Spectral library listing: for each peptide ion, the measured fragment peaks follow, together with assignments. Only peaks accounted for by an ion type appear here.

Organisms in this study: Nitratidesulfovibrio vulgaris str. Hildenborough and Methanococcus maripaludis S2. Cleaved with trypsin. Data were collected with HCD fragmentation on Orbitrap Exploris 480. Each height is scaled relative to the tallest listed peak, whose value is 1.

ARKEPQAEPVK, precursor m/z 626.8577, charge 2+
129.103, 0.240 y1-18
130.087, 0.120 y1-17
147.113, 0.305 y1
169.135, 0.115 int. PV-28
197.129, 0.101 int. PV
211.118, 0.059 b2-17
226.118, 0.027 int. PQ
228.146, 0.031 b2
246.182, 0.040 y2
325.223, 0.027 y3-18
343.236, 0.595 y3
355.705, 0.028 b6^2
391.222, 0.049 b7^2
446.735, 0.041 b8-18^2
454.267, 0.059 y4-18
455.740, 0.119 b8^2
472.275, 0.033 y4
485.283, 0.151 b4
495.755, 0.034 b9-17^2
504.269, 0.398 b9^2
543.318, 0.034 y5
553.804, 0.309 b10^2
617.854, 0.141 precursor-18^2
618.353, 0.205 precursor-18^2 13C
710.393, 0.064 b6
768.436, 0.159 y7
781.423, 0.094 b7
879.452, 0.032 y8-18
882.479, 0.127 a8
893.450, 0.030 b8-17
910.477, 1.000 b8
1025.566, 0.058 y9
1106.601, 0.150 b10
Probability correct: 0.99

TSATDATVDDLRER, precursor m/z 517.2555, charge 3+
102.055, 0.038 E immonium
131.082, 0.036 int. SA-28
145.098, 0.046 int. AT-28
158.094, 0.026 y1-17
159.077, 0.057 int. SA
161.093, 0.325 a2
171.077, 0.246 b2-18
173.092, 0.054 int. AT
173.130, 0.035 int. TV-28
175.120, 0.257 y1
183.114, 0.033 int. TV-18
189.088, 0.227 b2
201.124, 0.086 int. TV
217.083, 0.035 int. TD
229.120, 0.053 int. DL
242.114, 0.160 b3-18
260.126, 0.028 b3
270.110, 0.039 int. ATD-18
287.178, 0.184 y4^2
288.122, 0.061 int. ATD
344.692, 0.148 y5^2
451.741, 0.045 y7^2
502.265, 0.170 y8^2
537.783, 0.535 y9^2
573.353, 0.090 y4
595.297, 0.461 y10^2
636.817, 0.069 y11-18^2
645.821, 0.686 y11^2
671.356, 0.035 y5-17
672.334, 0.132 y12-18^2
681.340, 1.000 y12^2
688.383, 0.069 y5
715.847, 0.117 y13-18^2
724.855, 0.402 y13^2
786.383, 0.103 y6-17
803.408, 0.041 y6
885.442, 0.056 y7-17
986.487, 0.038 y8-17
Probability correct: 0.99